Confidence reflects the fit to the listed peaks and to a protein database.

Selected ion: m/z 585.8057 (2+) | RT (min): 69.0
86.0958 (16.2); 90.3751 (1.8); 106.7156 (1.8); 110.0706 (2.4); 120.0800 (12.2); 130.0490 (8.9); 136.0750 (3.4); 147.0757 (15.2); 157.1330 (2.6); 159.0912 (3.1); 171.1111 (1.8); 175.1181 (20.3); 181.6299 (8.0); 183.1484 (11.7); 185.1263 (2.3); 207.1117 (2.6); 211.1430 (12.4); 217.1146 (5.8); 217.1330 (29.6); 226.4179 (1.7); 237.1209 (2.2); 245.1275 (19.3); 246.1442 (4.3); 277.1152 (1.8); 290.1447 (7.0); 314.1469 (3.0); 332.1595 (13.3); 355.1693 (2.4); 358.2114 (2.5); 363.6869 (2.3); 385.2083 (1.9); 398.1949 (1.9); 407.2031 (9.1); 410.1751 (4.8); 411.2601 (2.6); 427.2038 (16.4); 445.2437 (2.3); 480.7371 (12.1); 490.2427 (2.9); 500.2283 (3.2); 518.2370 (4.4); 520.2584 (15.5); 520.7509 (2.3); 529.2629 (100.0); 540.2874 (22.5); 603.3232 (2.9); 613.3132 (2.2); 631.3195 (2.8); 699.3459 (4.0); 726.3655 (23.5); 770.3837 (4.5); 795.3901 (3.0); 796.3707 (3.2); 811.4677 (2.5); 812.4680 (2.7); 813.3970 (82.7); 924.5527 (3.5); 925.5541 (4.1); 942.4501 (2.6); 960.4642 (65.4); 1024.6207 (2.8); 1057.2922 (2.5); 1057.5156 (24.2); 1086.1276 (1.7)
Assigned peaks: 86.0958 imm. L/I | 110.0706 imm. H | 120.0800 imm. F | 159.0912 imm. W | 175.1181 y1 | 183.1484 a2 | 211.1430 b2 | 217.1330 PF-CO internal | 245.1275 PF internal | 290.1447 y2 | 314.1469 PFS-H2O internal | 332.1595 PFS internal | 355.1693 y5-NH3²⁺ | 358.2114 b3 | 363.6869 y5²⁺ | 398.1949 y6-H2O²⁺ | 407.2031 y6²⁺ | 410.1751 y3-NH3 | 427.2038 y3 | 445.2437 b4 | 480.7371 y7²⁺ | 518.2370 PFSW internal | 520.2584 y8-H2O²⁺ | 520.7509 y8-NH3²⁺ | 529.2629 y8²⁺ | 540.2874 y4 | 603.3232 a5 | 613.3132 b5-H2O | 631.3195 b5 | 726.3655 y5 | 795.3901 y6-H2O | 796.3707 y6-NH3 | 813.3970 y6 | 942.4501 y7-H2O | 960.4642 y7 | 1057.5156 y8
Peptide call: IPFSWIHDR
Estimated probability: 99%
Could also be: none
PTMs: none | Formula: C56H79N15O13 | Monoisotopic mass: 1169.5982 Da | Mass error: -1.1 ppm | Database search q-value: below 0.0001

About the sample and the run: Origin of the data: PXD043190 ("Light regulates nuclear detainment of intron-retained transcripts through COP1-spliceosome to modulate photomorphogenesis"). The sample originates from Arabidopsis thaliana. Recorded for this sample: genotype: DCS2 overexpression (YFP tag); treatment: immunoprecipitation bait DCS2 (YFP tag). The enzyme used for digestion was trypsin. Spectra were recorded on Orbitrap Fusion using HCD fragmentation.